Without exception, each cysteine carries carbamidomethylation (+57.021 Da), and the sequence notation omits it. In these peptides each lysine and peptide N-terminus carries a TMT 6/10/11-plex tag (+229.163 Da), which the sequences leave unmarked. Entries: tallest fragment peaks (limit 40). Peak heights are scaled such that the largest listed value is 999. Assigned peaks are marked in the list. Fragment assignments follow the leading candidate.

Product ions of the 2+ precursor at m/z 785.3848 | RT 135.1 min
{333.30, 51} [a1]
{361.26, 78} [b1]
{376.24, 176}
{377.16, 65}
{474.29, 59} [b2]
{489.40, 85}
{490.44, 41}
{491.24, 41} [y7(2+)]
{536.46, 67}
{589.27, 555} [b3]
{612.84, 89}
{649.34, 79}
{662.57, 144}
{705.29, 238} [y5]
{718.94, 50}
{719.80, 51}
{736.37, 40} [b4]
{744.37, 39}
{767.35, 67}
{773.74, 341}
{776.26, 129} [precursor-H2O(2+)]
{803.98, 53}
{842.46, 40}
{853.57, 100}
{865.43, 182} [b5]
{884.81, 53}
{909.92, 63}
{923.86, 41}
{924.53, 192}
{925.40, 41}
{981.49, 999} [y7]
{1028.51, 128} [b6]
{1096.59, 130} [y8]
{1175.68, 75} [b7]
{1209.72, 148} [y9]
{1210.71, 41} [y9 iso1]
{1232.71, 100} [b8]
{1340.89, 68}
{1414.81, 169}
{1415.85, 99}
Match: MIDFEYFGYR - 0.99
Mods: only the fixed ones
Monoisotopic mass: 1568.7536 Da
Precursor error: +0.9 ppm
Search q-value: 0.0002
Protein match: Pre-mRNA-splicing factor ISY1 (PAPYR_3572, A0ABQ8ULX5)
Protein's organism: Paratrimastix pyriformis
Measured neutral mass: 1568.755 Da
Order not shown by the fragments: Y9-R10

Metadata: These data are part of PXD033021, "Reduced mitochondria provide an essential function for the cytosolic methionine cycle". Biological source: Paratrimastix pyriformis. Conditions of this sample: material: cells; tmt channels: differential centrifugation subcellular fractions (LOPIT). Protease for the digest: trypsin. The instrument was Orbitrap Fusion, and the fragmentation method was CID. The fragment scans are low resolution (about ±0.5 m/z).